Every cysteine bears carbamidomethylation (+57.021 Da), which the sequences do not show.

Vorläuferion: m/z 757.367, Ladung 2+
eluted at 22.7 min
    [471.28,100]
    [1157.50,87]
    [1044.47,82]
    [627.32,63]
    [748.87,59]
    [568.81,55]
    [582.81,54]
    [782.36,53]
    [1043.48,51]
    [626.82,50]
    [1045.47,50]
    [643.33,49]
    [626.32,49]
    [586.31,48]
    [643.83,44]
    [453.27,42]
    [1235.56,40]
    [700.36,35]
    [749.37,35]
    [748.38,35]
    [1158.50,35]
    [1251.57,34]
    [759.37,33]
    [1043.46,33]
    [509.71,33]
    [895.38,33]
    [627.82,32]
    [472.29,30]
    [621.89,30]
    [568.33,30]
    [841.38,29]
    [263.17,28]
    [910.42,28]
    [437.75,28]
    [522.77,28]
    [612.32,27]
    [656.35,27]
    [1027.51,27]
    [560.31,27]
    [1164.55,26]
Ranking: {"DLKNPSDSAVHSPF": "very high"}
Modifications: none
Chemical formula: C66H100N18O23
Monoisotopic mass: 1512.7209 Da
Matched intensity: 50%
Bonds covered: 8 of 13
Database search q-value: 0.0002
Precursor neutral mass: 1512.719 Da
Annotated peaks: y2 = 263.17, b4-18 = 453.27, b4 = 471.28, b4 M+1 = 472.29, b5 = 568.33, b11^2+ = 582.81, y5 = 586.31, b12^2+ = 626.32, a6 = 627.32, y12^2+ = 643.33, precursor-18^2+ = 748.38, y8-18 = 841.38, b9-18 = 910.42, b10 = 1027.51, y10 = 1043.48, y11 = 1157.50, y11 M+1 = 1158.50, b11 = 1164.55, b12 = 1251.57

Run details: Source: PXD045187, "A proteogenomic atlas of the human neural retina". The sample was taken from Homo sapiens. Sample conditions: material: neural retina; clinical group: healthy (no visual impairment). Proteolytic enzyme: chymotrypsin. Source instrument: timsTOF Pro 2. Expect fragment mass errors of up to 0.5 m/z.